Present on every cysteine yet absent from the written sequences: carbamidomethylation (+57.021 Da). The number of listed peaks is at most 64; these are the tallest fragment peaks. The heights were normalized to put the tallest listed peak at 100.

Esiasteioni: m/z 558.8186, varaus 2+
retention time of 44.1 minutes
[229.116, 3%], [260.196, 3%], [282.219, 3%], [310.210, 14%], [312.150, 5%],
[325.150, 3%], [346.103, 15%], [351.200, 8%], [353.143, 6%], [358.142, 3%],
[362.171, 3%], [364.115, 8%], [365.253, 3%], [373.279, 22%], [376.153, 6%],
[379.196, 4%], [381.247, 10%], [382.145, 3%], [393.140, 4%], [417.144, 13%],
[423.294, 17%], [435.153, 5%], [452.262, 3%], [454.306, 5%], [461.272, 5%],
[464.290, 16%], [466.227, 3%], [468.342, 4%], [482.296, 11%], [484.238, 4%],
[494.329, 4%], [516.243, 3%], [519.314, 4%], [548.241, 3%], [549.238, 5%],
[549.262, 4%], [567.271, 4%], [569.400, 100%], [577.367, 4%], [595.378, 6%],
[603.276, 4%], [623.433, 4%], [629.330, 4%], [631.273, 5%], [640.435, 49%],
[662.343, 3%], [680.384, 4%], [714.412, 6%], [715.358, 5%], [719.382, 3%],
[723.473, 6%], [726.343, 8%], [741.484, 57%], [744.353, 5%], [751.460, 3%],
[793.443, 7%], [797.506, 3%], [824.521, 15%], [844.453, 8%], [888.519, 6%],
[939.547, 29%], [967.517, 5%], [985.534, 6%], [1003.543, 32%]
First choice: IDM[Oxidation]TAPVLIK
Certainty: near certain
Monoisotopic mass: 1115.6260 Da
Error: -3.0 ppm
Explained intensity: 69%
Bond coverage: 7 of 9
Precursor neutral mass: 1115.623 Da
Order not fixed by the main ion series: P6-V7, I9-K10
Assignments: b2+ at 229.12, y2+ at 260.20, int PVL at 310.21, int DM[Oxidation]T-H2O at 346.10, b3-H2O+ at 358.14, int DM[Oxidation]T at 364.12, y3+ at 373.28, b3+ at 376.15, int APVL at 381.25, int PVLI at 423.29, int DM[Oxidation]TA at 435.15, b5-CH4SO+ at 484.24, b5+ at 548.24, y5+ at 569.40, y6+ at 640.44, y7-H2O+ at 723.47, b7-H2O+ at 726.34, y7+ at 741.48, b7+ at 744.35, b8-CH4SO+ at 793.44, y8-CH4SO+ at 824.52, y8+ at 888.52, y9-CH4SO+ at 939.55, y9-H2O+ at 985.53, y9+ at 1003.54

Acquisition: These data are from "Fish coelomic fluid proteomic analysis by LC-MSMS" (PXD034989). Protein digestion was performed with trypsin. The instrument in this experiment was timsTOF Pro.